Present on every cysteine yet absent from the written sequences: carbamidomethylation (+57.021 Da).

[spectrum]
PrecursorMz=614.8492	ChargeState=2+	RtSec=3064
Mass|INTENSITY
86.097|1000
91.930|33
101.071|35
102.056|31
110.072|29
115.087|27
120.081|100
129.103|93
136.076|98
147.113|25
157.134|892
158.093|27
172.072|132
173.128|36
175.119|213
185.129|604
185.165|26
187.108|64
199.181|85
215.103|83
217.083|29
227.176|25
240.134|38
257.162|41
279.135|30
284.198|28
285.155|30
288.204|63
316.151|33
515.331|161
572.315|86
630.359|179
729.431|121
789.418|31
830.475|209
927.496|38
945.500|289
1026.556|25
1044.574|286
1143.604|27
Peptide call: AIVDTVDNLLR
Probability correct: 0.99
Alternative assignments: -
Modified residues: none | Calculated monoisotopic mass: 1227.6823 Da | Mass error: +1.3 ppm | Matched intensity: 82% | Cleavages seen: 8 of 10 | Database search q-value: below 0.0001 | Organism: Mus musculus | Neutral mass: 1227.684 Da | Stretches of unproven order: A1-I2, N8-L9
Peak assignments: 175.12 = y1, 288.20 = y2, 515.33 = y4, 630.36 = y5, 729.43 = y6, 830.48 = y7, 945.50 = y8, 1044.57 = y9, 185.13 = b2, 284.20 = b3, 158.09 = y1-NH3, 927.50 = y8-H2O, 1026.56 = y9-H2O, 157.13 = a2, 187.11 = int. VD-CO, 199.18 = int. LL-CO, 215.10 = int. VD, 217.08 = int. DT, 227.18 = int. LL, 316.15 = int. VDT, 86.10 = immonium L/I

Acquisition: Source organism: Mus musculus. The sample: strain: GAN-KP gastric cancer cells; material: extracellular vesicles from conditioned medium. The digestion used trypsin. The spectra were recorded on Q Exactive.